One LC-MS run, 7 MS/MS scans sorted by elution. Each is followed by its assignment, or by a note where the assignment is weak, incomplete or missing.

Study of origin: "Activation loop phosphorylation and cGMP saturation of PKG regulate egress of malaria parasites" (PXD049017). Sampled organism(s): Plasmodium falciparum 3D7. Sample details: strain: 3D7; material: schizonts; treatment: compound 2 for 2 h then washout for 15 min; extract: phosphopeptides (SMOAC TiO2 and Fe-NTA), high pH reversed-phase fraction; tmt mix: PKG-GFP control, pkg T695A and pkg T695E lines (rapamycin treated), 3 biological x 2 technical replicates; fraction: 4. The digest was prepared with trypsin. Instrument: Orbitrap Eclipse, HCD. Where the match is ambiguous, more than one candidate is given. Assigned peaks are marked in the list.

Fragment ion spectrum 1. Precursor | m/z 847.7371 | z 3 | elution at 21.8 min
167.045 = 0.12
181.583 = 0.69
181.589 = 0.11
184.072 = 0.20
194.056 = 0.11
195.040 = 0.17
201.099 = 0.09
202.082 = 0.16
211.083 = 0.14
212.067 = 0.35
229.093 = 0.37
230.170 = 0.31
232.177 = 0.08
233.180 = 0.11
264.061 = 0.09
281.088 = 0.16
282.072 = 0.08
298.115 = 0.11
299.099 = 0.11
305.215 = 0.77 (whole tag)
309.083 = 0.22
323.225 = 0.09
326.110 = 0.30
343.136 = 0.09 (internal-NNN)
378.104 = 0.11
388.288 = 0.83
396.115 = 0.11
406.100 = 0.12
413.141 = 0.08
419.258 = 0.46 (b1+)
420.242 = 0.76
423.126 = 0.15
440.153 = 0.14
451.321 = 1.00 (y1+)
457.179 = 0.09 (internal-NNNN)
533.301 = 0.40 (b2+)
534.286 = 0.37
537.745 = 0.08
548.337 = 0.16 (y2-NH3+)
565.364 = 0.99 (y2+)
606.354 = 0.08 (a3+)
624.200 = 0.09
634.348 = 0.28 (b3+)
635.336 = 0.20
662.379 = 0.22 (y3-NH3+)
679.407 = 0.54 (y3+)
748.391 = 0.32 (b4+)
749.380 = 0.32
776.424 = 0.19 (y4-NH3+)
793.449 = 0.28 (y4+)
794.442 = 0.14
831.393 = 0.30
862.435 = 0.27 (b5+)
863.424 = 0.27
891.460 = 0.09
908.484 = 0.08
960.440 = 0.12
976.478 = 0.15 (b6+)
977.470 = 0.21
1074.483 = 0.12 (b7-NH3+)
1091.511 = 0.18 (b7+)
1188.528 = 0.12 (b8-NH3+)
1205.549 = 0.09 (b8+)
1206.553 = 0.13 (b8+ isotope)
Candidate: (+304.21)-NNTNNNN(+0.98)NSNNNNNNNK(+304.21), 25% or (+304.21)-NNTNNN(+0.98)NNSNNNNNNNK(+304.21), 25% or (+304.21)-NNTNN(+0.98)NNNSNNNNNNNK(+304.21), 15% or (+304.21)-N(+0.98)NTNNNNNSNNNNNNNK(+304.21), 5% or something unlisted, 30%

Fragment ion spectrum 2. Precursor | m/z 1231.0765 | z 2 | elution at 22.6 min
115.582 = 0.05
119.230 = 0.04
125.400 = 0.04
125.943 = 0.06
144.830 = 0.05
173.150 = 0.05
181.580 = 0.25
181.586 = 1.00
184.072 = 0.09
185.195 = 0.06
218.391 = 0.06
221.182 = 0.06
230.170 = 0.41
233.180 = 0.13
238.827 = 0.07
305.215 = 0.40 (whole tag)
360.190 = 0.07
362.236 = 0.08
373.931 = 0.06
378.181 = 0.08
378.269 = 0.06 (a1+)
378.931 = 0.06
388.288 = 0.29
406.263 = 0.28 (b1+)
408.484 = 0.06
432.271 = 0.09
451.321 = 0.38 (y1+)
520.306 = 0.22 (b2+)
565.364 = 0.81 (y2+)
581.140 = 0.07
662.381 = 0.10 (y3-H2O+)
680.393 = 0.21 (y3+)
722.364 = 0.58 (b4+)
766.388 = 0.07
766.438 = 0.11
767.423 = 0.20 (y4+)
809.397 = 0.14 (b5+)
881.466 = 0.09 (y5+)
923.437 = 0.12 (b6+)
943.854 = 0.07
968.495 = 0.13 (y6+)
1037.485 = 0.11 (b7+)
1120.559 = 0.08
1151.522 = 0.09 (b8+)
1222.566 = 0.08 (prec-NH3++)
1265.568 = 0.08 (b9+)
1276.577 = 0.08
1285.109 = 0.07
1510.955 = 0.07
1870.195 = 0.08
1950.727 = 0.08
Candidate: (+304.21)-TNSDSNNNNNNSNSN(+0.98)NK(+304.21), 95%

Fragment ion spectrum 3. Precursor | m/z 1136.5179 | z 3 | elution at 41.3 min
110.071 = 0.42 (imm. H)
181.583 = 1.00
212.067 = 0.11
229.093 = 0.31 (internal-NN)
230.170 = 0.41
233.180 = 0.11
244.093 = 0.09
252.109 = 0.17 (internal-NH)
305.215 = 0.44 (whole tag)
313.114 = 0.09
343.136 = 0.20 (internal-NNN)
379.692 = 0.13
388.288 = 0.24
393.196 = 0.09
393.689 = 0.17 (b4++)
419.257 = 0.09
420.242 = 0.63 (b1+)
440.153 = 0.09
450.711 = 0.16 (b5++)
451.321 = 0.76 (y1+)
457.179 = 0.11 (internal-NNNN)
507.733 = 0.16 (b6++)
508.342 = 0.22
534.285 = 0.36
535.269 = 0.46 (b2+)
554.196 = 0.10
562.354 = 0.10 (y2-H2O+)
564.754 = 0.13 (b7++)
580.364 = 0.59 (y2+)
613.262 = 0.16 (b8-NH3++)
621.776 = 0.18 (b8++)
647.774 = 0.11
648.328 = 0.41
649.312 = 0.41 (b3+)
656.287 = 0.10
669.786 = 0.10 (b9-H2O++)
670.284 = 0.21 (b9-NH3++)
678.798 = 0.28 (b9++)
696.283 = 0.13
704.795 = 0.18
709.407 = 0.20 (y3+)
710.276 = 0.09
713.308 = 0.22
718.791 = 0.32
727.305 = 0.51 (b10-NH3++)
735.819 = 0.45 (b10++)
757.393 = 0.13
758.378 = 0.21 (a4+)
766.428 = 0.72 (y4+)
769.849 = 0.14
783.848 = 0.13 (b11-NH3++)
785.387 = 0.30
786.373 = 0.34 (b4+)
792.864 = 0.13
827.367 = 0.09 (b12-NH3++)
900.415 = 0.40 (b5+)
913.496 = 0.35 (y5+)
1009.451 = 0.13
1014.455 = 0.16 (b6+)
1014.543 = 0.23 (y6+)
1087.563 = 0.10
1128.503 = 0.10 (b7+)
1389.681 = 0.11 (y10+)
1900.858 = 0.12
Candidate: (+304.21)-N(+0.98)DNHNNNNNNISSSSSSSSNTFGEEK(+304.21), 45% or (+304.21)-NDN(+0.98)HNNNNNNISSSSSSSSNTFGEEK(+304.21), 35% or (+304.21)-NDNHN(+0.98)NNNNNISSSSSSSSNTFGEEK(+304.21), 15%
Same sequence; the site is what is uncertain.

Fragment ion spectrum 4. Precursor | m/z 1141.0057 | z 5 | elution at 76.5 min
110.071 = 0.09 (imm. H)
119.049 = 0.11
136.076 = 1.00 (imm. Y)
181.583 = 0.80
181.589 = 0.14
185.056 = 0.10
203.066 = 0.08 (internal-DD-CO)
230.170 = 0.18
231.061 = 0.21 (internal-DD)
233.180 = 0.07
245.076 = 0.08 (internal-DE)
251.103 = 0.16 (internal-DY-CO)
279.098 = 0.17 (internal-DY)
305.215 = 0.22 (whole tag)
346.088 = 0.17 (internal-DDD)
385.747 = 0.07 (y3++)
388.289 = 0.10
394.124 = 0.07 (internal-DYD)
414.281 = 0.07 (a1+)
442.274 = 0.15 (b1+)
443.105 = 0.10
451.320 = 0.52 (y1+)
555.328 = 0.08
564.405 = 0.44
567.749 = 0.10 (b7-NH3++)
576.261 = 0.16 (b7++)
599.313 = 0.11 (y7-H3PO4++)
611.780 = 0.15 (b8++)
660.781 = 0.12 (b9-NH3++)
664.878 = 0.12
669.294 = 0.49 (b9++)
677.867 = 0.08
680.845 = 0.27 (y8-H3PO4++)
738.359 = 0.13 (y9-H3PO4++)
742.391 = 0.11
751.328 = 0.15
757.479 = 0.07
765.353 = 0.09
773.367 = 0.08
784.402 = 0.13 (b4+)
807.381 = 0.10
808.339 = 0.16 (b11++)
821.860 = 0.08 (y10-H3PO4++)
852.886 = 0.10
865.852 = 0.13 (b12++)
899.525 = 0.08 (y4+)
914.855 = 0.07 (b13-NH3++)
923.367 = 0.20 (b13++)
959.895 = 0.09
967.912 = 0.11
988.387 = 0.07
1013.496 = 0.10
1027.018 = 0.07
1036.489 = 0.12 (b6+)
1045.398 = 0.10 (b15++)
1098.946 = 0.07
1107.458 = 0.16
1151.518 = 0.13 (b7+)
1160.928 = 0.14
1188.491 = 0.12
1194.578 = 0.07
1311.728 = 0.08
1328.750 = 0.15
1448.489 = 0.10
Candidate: (+304.21)-HNNNHDDADYDDDEDDDDDDDDAYYDYDDC(+57.02)S(+79.97)DYS(+79.97)NDEYRK(+304.21) as its M+1 isotope, 65% or (+304.21)-HNNNHDDADYDDDEDDDDDDDDAYYDY(+79.97)DDC(+57.02)SDYS(+79.97)NDEYRK(+304.21) as its M+1 isotope, 10% or (+304.21)-HNNNHDDADYDDDEDDDDDDDDAYY(+79.97)DYDDC(+57.02)SDYS(+79.97)NDEYRK(+304.21) as its M+1 isotope, 5% or (+304.21)-HNNNHDDADYDDDEDDDDDDDDAY(+79.97)YDYDDC(+57.02)SDYS(+79.97)NDEYRK(+304.21) as its M+1 isotope, 5%
Same sequence; the site is what is uncertain.

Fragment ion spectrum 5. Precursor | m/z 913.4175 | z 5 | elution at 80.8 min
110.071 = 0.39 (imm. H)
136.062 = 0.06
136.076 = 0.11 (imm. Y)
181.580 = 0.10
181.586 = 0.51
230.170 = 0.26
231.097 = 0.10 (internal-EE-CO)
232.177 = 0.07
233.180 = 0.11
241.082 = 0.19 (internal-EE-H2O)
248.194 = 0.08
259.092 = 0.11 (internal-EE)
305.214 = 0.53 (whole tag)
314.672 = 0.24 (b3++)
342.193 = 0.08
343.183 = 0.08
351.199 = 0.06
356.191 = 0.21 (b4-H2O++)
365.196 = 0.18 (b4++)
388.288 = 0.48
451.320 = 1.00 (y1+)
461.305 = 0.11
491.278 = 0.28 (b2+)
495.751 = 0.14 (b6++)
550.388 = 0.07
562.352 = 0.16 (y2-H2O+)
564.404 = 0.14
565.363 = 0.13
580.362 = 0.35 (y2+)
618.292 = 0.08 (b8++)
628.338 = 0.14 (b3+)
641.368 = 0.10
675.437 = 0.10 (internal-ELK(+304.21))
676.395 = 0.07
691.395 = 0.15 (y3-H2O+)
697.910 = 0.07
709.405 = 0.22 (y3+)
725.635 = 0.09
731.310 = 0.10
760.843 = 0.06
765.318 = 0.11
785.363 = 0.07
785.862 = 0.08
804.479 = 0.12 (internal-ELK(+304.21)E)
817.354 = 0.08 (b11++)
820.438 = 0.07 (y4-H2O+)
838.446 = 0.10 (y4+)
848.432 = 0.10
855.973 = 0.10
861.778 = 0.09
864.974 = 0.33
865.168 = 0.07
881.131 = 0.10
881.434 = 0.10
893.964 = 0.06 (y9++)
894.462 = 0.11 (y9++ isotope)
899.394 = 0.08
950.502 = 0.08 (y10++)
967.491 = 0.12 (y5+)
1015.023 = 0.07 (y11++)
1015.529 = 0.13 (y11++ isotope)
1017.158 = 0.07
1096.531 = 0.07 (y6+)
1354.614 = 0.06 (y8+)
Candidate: (+304.21)-GEHTFNMNM(+15.99)HNYNNNS(+79.97)EVELK(+304.21)EEEEEEEK(+304.21) as its M+1 isotope, 50% or (+304.21)-GEHTFNMNM(+15.99)HNY(+79.97)NNNSEVELK(+304.21)EEEEEEEK(+304.21) as its M+1 isotope, 35% or something unlisted, 15%
Same sequence; the site is what is uncertain.

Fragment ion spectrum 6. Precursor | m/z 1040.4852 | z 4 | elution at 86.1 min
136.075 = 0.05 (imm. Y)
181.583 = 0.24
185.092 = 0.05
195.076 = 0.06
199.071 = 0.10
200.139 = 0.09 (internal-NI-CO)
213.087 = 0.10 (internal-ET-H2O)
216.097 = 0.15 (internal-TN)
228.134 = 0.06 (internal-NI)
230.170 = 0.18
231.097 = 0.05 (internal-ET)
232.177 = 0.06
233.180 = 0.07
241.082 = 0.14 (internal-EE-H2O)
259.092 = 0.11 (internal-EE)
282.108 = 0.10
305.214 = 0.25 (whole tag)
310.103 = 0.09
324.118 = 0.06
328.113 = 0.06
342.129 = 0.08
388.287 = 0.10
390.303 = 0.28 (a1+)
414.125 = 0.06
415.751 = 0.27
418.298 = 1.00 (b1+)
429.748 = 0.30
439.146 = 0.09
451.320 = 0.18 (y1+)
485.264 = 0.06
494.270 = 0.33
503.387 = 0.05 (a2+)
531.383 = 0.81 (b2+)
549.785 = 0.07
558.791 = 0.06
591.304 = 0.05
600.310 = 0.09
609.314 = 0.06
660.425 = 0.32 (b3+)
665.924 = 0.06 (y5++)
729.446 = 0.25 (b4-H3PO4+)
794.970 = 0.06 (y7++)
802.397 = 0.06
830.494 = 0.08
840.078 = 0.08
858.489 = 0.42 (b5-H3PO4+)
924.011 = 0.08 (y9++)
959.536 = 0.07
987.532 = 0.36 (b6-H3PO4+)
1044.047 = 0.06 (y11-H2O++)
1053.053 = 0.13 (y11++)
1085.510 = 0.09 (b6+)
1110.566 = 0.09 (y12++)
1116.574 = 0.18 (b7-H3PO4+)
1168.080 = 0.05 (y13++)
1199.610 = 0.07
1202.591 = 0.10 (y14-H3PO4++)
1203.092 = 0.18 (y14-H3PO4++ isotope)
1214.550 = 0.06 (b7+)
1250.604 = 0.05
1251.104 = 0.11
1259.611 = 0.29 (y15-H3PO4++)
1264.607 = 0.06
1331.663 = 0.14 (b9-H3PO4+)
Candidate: (+304.21)-IIES(+79.97)EEETNINS(+79.97)DDEEEEEEYQRK(+304.21)K(+304.21) as its M+1 isotope, 99%

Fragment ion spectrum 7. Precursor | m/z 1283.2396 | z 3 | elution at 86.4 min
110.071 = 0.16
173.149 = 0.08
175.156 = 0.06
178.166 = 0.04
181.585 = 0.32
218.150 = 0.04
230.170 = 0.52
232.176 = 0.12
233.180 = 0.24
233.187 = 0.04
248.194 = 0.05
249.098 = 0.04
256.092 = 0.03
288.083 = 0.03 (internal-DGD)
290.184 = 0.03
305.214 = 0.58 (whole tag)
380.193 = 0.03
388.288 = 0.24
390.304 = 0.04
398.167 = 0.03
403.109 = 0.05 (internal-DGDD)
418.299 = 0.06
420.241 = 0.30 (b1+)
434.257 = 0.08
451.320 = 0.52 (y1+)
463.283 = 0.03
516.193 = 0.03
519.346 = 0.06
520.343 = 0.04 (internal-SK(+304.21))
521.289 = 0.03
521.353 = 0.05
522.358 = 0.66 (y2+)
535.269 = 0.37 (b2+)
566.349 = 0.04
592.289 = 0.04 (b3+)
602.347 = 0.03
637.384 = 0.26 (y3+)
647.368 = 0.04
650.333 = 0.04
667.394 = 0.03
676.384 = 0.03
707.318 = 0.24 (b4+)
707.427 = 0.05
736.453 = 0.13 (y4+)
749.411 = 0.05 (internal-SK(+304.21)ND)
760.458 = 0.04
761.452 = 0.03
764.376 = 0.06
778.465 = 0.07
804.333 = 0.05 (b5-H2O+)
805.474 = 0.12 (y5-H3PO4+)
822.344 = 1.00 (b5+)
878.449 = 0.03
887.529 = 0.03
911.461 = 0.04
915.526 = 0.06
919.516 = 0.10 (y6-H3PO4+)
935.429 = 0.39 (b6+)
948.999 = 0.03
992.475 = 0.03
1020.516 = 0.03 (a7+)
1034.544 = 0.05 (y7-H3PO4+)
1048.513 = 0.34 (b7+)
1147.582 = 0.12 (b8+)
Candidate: (+304.21)-DDGDDILVSK(+304.21)NDEDDDDDDDNS(+79.97)VDAK(+304.21) as its M+1 isotope, 90% or (+304.21)-DDGDDILVSK(+304.21)N(+0.98)DEDDDDDDDNS(+79.97)VDAK(+304.21), 10%
The 1 Da shift has two readings: isotope or deamidation.